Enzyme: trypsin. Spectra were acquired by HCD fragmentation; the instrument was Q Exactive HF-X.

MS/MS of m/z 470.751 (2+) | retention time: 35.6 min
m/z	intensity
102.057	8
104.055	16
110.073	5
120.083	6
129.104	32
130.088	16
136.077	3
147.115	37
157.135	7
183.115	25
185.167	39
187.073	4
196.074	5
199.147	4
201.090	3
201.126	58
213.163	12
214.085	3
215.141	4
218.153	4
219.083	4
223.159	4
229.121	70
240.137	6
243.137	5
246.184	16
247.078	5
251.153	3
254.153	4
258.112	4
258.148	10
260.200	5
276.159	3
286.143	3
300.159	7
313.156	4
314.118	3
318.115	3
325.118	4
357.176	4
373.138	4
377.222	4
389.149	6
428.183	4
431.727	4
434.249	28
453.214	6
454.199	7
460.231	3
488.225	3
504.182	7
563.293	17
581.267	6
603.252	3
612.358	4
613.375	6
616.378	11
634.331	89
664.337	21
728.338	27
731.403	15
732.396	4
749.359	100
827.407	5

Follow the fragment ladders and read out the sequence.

Converting the precursor at m/z 470.751 (2+) to neutral mass gives 939.487 Da.

With water plus a proton (19.018) as the starting point, the y ladder from the C-terminus reads:
y1 147.115: +128.097 = K
y2 276.159: +129.044 = E
y? 581.267: +305.108 = an unread stretch
y? 728.338: +147.071 = F
y? 827.407: +99.069 = V
The last y ion falls 113.09 short of MH+, which corresponds to L/I

Together the steps give LVF[305.108 Da]EK, with each open stretch written as its mass. Each L may be isoleucine.

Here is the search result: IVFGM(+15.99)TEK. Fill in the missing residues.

GM(+15.99)T accounts for the 305.108 gap (calc. 305.105).
Its calculated mass is 939.474 Da, and the precursor gives 939.487.

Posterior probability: 99%
Peak annotations: imm. E = 102.057 | imm. M = 104.055 | imm. F = 120.083 | y1-H2O = 129.104 | y1-NH3 = 130.088 | y1 = 147.115 | a2 = 185.167 | b2 = 213.163 | y2-H2O = 258.148 | y2 = 276.159 | y5 = 581.267 | y6-CH4SO = 664.337 | y6 = 728.338 | y7 = 827.407